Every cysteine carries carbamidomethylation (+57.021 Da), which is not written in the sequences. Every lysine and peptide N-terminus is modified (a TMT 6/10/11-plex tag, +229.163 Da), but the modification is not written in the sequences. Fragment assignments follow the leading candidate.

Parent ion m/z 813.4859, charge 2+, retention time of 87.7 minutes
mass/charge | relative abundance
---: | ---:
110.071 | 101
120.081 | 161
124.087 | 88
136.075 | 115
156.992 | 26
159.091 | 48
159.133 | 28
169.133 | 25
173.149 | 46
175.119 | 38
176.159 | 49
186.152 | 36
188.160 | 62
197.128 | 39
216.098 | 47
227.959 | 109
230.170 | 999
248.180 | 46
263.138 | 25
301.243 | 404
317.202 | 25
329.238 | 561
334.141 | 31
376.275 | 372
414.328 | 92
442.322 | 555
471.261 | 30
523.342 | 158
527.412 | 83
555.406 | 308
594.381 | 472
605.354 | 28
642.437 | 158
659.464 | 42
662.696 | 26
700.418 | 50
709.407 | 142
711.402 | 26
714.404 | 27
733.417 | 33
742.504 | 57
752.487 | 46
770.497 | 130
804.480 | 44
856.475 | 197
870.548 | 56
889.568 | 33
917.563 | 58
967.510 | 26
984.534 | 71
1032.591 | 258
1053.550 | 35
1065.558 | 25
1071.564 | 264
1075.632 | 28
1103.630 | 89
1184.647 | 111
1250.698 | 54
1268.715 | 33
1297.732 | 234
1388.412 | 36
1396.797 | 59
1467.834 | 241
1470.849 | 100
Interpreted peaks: imm F at 120.08; int. SQ at 216.10; cleaved tag at 230.17; a1 at 301.24; b1 at 329.24; int. FDA at 334.14; y1 at 376.28; a2 at 414.33; b2 at 442.32; y2 at 523.34; a3 at 527.41; b3 at 555.41; y3 at 594.38; b4 at 642.44; y4 at 709.41; a5 at 742.50; b5-H2O at 752.49; b5 at 770.50; parent-H2O++ at 804.48; y5 at 856.48; a6 at 889.57; b6 at 917.56; y6-NH3 at 967.51; y6 at 984.53; b7 at 1032.59; y7-H2O at 1053.55; y7 at 1071.56; a8 at 1075.63; b8 at 1103.63; y8 at 1184.65; b9 at 1250.70; y9 at 1297.73
Candidate peptides:
1. VLLSQFDAFK, 0.99
Chemical formula: C72[13C]8H126N14[15N]2O19
Calculated mass: 1624.9594 Da
Explained intensity: 78%
Backbone bonds with an ion: 9 of 9
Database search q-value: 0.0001
Precursor neutral mass: 1624.957 Da
Residues whose order the peaks leave open: none

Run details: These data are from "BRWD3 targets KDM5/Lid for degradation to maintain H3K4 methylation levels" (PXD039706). Sample origin: Drosophila melanogaster. Sample conditions: material: embryos; time: 18-24 h after egg laying; extract: anti-HA immunoprecipitation; mixed conditions: BRWD3-HA IP and Oregon-R control IP, 3 replicates each. Proteolysis was carried out with trypsin. Spectra were acquired by HCD fragmentation; the instrument was Orbitrap Fusion.